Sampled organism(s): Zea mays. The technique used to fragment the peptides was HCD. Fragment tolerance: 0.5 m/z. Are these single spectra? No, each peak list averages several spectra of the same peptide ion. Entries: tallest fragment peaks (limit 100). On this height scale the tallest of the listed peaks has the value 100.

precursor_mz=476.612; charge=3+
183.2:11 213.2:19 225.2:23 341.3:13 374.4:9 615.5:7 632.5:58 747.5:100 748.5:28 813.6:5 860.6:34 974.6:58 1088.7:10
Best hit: VIQLNIDESIRK, 0.99
Monoisotopic mass: 1426.8144 Da | Bonds covered: 6 of 11 | Order not shown by the fragments: V1-I2, E8-K12
Peak identities: 747.5 = y6; 632.5 = y5; 974.6 = y8; 860.6 = y7; 748.5 = y6 iso1; 213.2 = b2; 341.3 = b3; 374.4 = y6^2; 615.5 = y5-17